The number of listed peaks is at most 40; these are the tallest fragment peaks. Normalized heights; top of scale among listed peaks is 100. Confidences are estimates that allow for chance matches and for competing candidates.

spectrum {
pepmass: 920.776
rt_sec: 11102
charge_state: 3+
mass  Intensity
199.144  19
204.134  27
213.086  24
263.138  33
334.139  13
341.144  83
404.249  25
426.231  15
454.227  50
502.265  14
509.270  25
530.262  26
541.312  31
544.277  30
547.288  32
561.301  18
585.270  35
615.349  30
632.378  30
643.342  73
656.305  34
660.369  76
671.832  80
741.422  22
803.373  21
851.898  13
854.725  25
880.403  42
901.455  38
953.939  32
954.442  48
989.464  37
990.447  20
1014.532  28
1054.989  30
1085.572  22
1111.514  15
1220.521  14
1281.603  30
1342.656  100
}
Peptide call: VVPDQLMAFGGSSEPC[Carbamidomethyl]ALC[Carbamidomethyl]SLHSIGK (secure, 99%)
Explained intensity: 65% | Backbone bonds with an ion: 15 of 25 | Organism: Homo sapiens | Residues whose order the peaks leave open: P3-Q5, G11-E14, P15-C16, S20-L21, S23-I24, G25-K26
Explained peaks:
204.134 y2
404.249 y4
541.312 y5
741.422 y7
901.455 y8
1014.532 y9
1085.572 y10
1342.656 y12
671.832 y12²⁺
851.898 y16²⁺
880.403 y17²⁺
953.939 y18²⁺
989.464 y19²⁺
1054.989 y20²⁺
1111.514 y21²⁺
1281.603 y24²⁺
854.725 y24³⁺
199.144 b2
213.086 internal-PD
341.144 internal-PDQ
454.227 internal-PDQL
585.270 internal-PDQLM
656.305 internal-PDQLMA
954.442 y18²⁺ iso1

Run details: Material from Homo sapiens was analysed. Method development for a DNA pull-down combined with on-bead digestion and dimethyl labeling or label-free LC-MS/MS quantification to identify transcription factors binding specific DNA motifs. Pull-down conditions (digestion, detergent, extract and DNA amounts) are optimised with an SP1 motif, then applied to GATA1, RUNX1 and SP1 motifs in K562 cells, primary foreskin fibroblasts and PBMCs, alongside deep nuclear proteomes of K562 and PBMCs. Experimental condition: strain: K562; treatment: none (nuclear proteome); extract: nuclear extract, FASP digest; method: label-free, SAX fractionation; fraction: SAX pH 6. Peptides were fragmented with HCD.